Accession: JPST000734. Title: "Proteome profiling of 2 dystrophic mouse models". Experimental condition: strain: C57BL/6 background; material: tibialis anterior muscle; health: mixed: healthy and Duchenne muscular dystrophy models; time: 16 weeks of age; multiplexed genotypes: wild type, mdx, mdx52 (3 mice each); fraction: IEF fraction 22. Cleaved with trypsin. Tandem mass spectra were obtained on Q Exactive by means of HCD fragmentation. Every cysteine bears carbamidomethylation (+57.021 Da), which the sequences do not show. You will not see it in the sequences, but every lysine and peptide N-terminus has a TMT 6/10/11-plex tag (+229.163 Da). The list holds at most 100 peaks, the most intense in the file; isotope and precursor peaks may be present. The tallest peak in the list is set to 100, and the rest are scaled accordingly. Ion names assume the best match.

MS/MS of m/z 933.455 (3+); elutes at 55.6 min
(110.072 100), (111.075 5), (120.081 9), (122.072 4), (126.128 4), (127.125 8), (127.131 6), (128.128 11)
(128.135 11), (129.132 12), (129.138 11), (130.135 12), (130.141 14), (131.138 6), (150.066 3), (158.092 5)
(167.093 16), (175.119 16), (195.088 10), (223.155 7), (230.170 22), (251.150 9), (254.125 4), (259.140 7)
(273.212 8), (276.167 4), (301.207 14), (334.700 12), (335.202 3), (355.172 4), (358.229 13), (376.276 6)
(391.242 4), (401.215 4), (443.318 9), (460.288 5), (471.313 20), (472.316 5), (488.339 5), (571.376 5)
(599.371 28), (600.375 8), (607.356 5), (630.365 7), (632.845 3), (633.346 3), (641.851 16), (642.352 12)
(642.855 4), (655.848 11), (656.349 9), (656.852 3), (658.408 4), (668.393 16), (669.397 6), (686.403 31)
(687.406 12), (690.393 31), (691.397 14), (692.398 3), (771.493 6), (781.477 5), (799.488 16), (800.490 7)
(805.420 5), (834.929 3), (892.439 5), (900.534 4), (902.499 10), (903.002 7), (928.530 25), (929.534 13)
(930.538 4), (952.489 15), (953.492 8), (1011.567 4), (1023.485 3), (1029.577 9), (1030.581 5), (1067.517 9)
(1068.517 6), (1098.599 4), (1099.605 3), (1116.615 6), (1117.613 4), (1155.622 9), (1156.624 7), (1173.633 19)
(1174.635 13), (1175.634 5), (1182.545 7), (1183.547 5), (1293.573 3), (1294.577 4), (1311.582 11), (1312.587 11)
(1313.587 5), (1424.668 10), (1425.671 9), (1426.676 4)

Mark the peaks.
- 175.119: y_1 +R
- 276.167: y_2 +T
- 460.288: y_4 +AL
- 607.356: y_5 +F
- 301.207: b_1 +A
- 358.229: b_2 +G
- 471.313: b_3 +L
- 599.371: b_4 +Q
- 686.403: b_5 +S
- 799.488: b_6 +L
- 928.530: b_7 +E
- 1029.577: b_8 +T
- 1116.615: b_9 +S
- 1173.633: b_10 +G
- 655.848: b_11 2+ +H
- 158.092: y_1-NH3
- 259.140: y_2-NH3
- 690.393: y_6-CH4SO
- 805.420: y_7-CH4SO
- 952.489: y_8-CH4SO
- 1067.517: y_9-CH4SO
- 1182.545: y_10-CH4SO
- 1311.582: y_11-CH4SO
- 1424.668: y_12-CH4SO
- 668.393: b_5-H2O
- 781.477: b_6-H2O
- 1011.567: b_8-H2O
- 1098.599: b_9-H2O
- 1155.622: b_10-H2O
- 273.212: a_1
- 443.318: a_3
- 571.376: a_4
- 658.408: a_5
- 771.493: a_6
- 900.534: a_7
- 167.093: int GH-CO
- 195.088: int GH
- 223.155: int HL-CO
- 251.150: int HL
- 110.072: Imm-H
- 120.081: Imm-F
- 230.170: cleaved tag
- 126.128: tag reporter
- 127.125: tag reporter
- 127.131: tag reporter
- 128.128: tag reporter
- 128.135: tag reporter
- 129.132: tag reporter
- 129.138: tag reporter
- 130.135: tag reporter
- 130.141: tag reporter
- 131.138: tag reporter
- 111.075: Imm-H 13C
- 472.316: b_3 13C
- 600.375: b_4 13C
- 656.349: b_11 2+ 13C
- 656.852: b_11 2+ 13C2
- 669.397: b_5-H2O 13C
- 687.406: b_5 13C
- 691.397: y_6-CH4SO 13C
- 692.398: y_6-CH4SO 13C2
- 800.490: b_6 13C
- 929.534: b_7 13C
- 930.538: b_7 13C2
- 953.492: y_8-CH4SO 13C
- 1030.581: b_8 13C
- 1068.517: y_9-CH4SO 13C
- 1099.605: b_9-H2O 13C
- 1117.613: b_9 13C
- 1156.624: b_10-H2O 13C
- 1174.635: b_10 13C
- 1175.634: b_10 13C2
- 1183.547: y_10-CH4SO 13C
- 1312.587: y_11-CH4SO 13C
- 1313.587: y_11-CH4SO 13C2
- 1425.671: y_12-CH4SO 13C
- 1426.676: y_12-CH4SO 13C2

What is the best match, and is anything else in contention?
AGLQSLETSGHLEDDFDM[Oxidation]FALTR (99%)

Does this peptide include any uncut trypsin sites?
No missed sites.